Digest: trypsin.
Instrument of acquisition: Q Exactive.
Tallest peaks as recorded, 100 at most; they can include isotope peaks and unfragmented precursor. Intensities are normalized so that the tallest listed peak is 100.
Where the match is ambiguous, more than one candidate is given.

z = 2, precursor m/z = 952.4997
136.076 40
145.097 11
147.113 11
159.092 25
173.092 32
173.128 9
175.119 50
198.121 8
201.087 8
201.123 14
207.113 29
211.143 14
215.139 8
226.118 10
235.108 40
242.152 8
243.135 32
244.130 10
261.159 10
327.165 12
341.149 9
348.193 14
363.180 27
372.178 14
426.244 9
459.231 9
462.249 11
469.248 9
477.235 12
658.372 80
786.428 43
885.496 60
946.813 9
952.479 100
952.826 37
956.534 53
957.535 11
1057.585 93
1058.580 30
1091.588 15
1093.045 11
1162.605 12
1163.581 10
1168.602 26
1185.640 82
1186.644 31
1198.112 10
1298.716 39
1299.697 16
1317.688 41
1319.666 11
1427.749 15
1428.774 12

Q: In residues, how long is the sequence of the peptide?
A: Residues: 17.

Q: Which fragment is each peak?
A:
175.119: y1
363.180: y3
462.249: y4
658.372: y6
786.428: y7
885.496: y8
956.534: y9
1057.585: y10
1185.640: y11
1298.716: y12
1427.749: y13
235.108: b2
348.193: b3
477.235: b4
1168.602: y11-NH3
207.113: a2
145.097: int(TA-CO)
173.092: int(TA)
215.139: int(LE-CO)
226.118: int(QP)
242.152: int(LQ)
243.135: int(LE)
261.159: int(FL)
372.178: int(LEE)
957.535: y9 iso1
1058.580: y10 iso1
1186.644: y11 iso1

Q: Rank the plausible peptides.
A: SFLEELQTAVQPVVMGR
Confidence in the match: 0.99
Not ruled out: none

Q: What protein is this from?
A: Vacuolar protein sorting-associated protein 45 (DPMN_114455, A0A9D4KJG1), residues 528 to 544.